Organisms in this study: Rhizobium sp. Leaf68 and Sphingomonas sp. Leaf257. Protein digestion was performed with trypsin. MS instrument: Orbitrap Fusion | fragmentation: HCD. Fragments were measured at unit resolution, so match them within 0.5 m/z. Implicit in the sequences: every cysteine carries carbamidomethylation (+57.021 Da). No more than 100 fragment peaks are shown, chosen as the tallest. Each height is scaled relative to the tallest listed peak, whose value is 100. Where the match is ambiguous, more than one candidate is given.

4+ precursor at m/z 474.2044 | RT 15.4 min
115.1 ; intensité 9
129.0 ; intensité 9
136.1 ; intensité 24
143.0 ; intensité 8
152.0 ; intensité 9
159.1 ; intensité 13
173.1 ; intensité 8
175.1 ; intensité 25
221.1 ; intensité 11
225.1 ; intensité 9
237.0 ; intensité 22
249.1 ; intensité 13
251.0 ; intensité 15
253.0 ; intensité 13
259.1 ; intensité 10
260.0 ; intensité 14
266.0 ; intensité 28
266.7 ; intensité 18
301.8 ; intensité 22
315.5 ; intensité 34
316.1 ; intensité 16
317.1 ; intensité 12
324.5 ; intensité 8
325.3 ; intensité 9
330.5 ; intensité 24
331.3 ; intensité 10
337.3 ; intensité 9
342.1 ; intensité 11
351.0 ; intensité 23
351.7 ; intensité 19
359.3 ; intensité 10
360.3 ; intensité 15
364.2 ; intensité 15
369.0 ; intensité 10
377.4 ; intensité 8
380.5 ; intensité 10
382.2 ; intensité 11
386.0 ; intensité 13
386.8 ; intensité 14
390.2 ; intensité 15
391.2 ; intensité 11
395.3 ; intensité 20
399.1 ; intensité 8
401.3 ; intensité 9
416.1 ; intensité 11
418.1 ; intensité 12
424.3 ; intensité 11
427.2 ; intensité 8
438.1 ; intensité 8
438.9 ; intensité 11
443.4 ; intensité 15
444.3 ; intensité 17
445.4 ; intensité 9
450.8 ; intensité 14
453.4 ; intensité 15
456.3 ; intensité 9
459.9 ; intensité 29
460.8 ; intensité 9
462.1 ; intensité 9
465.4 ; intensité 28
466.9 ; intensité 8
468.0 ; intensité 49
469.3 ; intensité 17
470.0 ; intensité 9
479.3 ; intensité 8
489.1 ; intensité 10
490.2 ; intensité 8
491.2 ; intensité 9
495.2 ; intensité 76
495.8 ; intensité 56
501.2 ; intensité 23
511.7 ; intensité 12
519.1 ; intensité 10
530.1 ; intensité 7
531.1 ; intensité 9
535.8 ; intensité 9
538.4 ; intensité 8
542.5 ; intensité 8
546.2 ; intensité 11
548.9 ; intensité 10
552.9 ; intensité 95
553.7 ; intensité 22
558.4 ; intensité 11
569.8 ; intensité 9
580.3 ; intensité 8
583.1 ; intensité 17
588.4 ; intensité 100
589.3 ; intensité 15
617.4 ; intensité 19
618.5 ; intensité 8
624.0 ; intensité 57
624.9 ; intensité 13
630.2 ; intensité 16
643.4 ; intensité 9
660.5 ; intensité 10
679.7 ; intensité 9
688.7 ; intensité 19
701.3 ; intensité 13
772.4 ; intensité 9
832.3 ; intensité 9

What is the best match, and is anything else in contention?
EHDHEAADAEEEARER (almost certain)

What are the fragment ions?
459.9 = y3 +RER, 531.1 = y4 +A, 495.2 = y8++, 588.4 = y10++ +AD, 624.0 = y11++ +A, 266.7 = b2 +EH, 552.9 = b10++ or y9++, 460.8 = y3 iso1

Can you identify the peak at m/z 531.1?
m/z 531.1 corresponds to y4, i.e. the last 4 residues (ARER), charge 1+.